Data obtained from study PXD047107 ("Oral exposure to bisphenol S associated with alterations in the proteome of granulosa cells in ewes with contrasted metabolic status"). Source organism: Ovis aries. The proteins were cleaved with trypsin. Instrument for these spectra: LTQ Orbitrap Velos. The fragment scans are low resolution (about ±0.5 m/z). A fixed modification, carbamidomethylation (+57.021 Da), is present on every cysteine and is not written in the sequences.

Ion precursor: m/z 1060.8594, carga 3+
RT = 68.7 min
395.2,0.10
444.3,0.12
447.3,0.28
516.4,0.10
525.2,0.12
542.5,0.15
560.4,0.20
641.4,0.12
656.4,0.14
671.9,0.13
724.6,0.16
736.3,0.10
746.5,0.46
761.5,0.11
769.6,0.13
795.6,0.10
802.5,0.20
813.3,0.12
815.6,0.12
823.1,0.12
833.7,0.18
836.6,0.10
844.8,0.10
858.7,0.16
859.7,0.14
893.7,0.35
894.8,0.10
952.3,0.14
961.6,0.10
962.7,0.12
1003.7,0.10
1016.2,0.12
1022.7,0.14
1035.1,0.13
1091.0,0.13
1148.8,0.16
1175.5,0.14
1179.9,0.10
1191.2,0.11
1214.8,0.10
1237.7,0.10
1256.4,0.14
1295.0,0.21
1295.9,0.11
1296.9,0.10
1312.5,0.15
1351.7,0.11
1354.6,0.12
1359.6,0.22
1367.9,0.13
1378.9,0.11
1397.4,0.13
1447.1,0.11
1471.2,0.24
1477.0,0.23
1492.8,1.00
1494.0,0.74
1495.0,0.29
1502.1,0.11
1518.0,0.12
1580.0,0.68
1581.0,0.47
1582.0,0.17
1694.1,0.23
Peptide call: KNWIQYKEGFGHLSPTGNTEFWLGNEK (almost certain)
PTMs: none
Molecular formula: C147H210N38O42
Calculated monoisotopic mass: 3179.5465 Da
Share of listed intensity explained: 50%
Bonds covered: 13 of 26
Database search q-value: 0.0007
Neutral mass: 3179.556 Da
Order not shown by the fragments: K1-I4, E8-G11, H12-L13, P15-G17, N18-T19, G24-K27
Peaks accounted for: 447.3 is y4; 542.5 is b4; 560.4 is y5; 746.5 is y6; 815.6 is b6-H2O; 833.7 is b6; 893.7 is y7; 894.8 is y7 isotope; 961.6 is b7; 1022.7 is y8; 1237.7 is y10; 1256.4 is y22^2+; 1295.0 is b10 or y11; 1351.7 is b11; 1367.9 is b23^2+ or y24-H2O^2+; 1378.9 is y12-NH3; 1492.8 is y13; 1494.0 is y13 isotope; 1518.0 is b26^2+ or y26-H2O^2+; 1580.0 is y14; 1581.0 is y14 isotope